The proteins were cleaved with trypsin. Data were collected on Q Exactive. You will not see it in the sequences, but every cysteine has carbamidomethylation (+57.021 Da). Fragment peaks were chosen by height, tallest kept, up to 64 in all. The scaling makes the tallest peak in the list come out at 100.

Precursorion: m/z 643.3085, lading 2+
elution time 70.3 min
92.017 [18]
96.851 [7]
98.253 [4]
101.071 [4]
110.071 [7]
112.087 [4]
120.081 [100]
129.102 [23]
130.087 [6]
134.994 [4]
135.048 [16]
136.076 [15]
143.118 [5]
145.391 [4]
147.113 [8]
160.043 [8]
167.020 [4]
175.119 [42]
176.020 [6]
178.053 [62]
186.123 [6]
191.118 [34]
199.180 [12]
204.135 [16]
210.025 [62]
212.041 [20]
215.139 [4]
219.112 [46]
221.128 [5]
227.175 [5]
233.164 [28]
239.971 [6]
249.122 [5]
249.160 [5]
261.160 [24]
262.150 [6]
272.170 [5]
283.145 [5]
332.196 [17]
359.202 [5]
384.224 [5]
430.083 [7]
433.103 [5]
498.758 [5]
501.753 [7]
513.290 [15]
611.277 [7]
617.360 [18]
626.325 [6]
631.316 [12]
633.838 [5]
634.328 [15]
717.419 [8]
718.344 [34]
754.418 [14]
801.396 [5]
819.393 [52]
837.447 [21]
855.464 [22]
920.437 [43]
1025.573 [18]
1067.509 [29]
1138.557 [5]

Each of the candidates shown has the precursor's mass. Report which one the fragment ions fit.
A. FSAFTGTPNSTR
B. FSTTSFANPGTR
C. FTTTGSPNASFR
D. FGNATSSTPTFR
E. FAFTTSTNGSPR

E (FAFTTSTNGSPR). Matched b and y fragment ions: 3 for A, 2 for B, 3 for C, 2 for D and 10 for E.

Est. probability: 90%
Ion assignments: y1 175.119, y2 272.170, y3 359.202, y6 631.316, y7 718.344, y8 819.393, y9 920.437, y10 1067.509, y11 1138.557, b2 219.112, y8-18 801.396, a2 191.118, internal FT-28 221.128, internal FT 249.122, immonium R-17 112.087, immonium F 120.081
Likely also present: FLAVTHGVSAVGK [z=2] - y1 147.113, y2 204.135, b2 261.160, b3 332.196, y7 617.360, y8 754.418, y9 855.464, y11 1025.573